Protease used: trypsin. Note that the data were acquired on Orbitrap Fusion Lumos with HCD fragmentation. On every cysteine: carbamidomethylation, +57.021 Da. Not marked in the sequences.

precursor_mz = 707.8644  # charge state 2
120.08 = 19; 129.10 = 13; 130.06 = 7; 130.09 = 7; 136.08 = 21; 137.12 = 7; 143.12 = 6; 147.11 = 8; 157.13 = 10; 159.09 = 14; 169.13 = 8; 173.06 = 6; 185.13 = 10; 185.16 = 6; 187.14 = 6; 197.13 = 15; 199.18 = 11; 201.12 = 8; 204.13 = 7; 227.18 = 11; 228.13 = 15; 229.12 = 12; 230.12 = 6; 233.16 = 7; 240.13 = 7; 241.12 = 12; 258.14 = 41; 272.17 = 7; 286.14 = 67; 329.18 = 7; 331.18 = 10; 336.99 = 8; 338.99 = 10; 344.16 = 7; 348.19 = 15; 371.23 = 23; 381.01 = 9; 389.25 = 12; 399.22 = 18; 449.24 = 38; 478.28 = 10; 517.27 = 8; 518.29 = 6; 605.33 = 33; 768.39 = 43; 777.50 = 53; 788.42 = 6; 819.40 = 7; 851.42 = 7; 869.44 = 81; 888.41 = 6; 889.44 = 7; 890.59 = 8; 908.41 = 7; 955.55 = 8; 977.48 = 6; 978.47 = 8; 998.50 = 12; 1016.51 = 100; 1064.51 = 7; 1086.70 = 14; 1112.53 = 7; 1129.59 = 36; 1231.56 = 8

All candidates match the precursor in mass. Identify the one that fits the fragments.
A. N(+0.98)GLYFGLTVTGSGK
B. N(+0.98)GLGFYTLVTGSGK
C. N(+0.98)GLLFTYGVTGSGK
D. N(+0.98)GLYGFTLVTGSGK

C fits best. Matched b and y ions per candidate: 7 for A, 7 for B, 12 for C and 7 for D.

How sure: confident
Annotation: 120.08 [Imm-F], 129.10 [y1-H2O], 130.09 [y1-NH3], 136.08 [Imm-Y], 147.11 [y1], 173.06 [b2], 199.18 [int(LL-CO)], 201.12 [int(VT)], 204.13 [y2], 227.18 [int(LL)], 258.14 [a3], 286.14 [b3], 348.19 [y4], 371.23 [a4], 399.22 [b4], 449.24 [y5], 605.33 [y7], 768.39 [y8], 851.42 [y9-H2O], 869.44 [y9], 998.50 [y10-H2O], 1016.51 [y10], 1129.59 [y11]